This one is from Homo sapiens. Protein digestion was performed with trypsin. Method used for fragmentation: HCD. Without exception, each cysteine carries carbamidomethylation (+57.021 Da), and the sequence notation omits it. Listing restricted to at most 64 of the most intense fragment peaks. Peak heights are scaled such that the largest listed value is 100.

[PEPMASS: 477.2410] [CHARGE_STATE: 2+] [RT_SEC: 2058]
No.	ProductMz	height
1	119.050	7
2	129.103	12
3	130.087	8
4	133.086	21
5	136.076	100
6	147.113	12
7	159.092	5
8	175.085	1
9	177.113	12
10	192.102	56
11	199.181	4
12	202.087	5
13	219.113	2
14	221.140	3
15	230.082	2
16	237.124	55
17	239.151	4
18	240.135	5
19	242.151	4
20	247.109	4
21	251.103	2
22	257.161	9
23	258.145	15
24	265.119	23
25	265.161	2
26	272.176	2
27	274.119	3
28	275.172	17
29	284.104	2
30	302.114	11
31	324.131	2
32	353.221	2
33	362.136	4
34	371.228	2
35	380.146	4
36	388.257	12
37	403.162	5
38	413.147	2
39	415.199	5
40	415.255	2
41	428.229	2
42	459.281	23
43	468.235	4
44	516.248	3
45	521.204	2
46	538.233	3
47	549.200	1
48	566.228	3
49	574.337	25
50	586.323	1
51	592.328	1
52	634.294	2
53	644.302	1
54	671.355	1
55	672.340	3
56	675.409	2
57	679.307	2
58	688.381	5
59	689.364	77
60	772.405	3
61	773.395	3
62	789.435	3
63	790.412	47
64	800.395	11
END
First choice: YTN(+0.98)WIQK - 99%
Molecular formula: C45H64N10O13
Explained intensity: 71%
Species: Homo sapiens
Order taken from the database: none
Peak identities: y1-H2O (129.103) | y1-NH3 (130.087) | immonium Y (136.076) | y1 (147.113) | immonium W (159.092) | a2 (237.124) | internal-IQ (242.151) | b2-H2O (247.109) | y2-H2O (257.161) | y2-NH3 (258.145) | b2 (265.119) | internal-N(+0.98)W-CO (274.119) | y2 (275.172) | internal-N(+0.98)W (302.114) | b3-H2O (362.136) | y3-NH3 (371.228) | b3 (380.146) | y3 (388.257) | internal-TN(+0.98)W (403.162) | internal-N(+0.98)WI (415.199) | internal-WIQ (428.229) | parent-H2O++ (468.235) | internal-TN(+0.98)WI (516.248) | a4 (538.233) | b4-NH3 (549.200) | b4 (566.228) | y4 (574.337) | y5-NH3 (672.340) | b5 (679.307) | y5 (689.364) | y6-H2O (772.405) | y6 (790.412)